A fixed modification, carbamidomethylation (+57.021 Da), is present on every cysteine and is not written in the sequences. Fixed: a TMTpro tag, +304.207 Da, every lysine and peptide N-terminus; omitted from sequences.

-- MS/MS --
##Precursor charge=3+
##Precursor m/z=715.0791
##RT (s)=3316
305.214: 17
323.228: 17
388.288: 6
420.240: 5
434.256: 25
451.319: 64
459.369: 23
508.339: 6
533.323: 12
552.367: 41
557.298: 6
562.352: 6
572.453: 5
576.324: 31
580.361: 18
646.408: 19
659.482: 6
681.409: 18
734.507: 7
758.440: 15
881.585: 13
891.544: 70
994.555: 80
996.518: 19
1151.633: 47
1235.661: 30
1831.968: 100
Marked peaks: y1 +K = 451.319; y2 +T = 552.367; y3 +E = 681.409; y5 +PL = 891.544; b1 +E = 434.256; b2 +V = 533.323; b3 +I = 646.408; b7 = 1151.633; b7^2+ = 576.324; b8-17 = 1235.661; intact tag = 305.214
Peptide: EVISRFDTPLETK
Reliability: 0.99
Modifications: only the fixed ones | Formula: C84[13C]14H161N19[15N]4O29 | Precursor mass error: -1.3 ppm | Share of listed intensity explained: 53% | Bonds covered: 8 of 12 | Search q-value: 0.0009 | Organism: Homo sapiens

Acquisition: The sample derives from Homo sapiens. Sample details: run type: fraction series; extract: whole proteome (no phospho-enrichment); tmt channels: vehicle (DMSO) or ALK inhibitor (AL1), monoculture or coculture with fibroblasts, 4 replicates each; fraction: 15. The sample was digested using trypsin. The measurements were made on Q Exactive.